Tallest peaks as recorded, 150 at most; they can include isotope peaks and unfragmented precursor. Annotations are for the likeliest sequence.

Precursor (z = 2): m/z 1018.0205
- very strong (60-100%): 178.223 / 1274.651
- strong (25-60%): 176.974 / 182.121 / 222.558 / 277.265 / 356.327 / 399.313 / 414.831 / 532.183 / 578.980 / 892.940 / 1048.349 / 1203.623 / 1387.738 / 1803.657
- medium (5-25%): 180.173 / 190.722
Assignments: 1203.623: y11; 1274.651: y12; 1387.738: y13
Peptide candidates:
* STTLNMIAGLEEITSGELR (uncertain, 60%)
Precursor neutral mass: 2034.026 Da

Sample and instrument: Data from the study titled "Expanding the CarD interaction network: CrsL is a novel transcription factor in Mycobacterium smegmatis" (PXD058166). The sample comes from Mycolicibacterium smegmatis. Experimental condition: material: cells; genotype: CarD-FLAG; treatment: anhydrotetracycline induction; dose: 1 ng/mL anhydrotetracycline; time: stationary phase (24 h); medium: Middlebrook 7H9 with 0.2% glycerol and 0.05% Tween 80; extract: anti-FLAG immunoprecipitation eluate. The peptides result from digestion with trypsin. For these measurements the instrument was Orbitrap Fusion Lumos and fragmentation was done by HCD.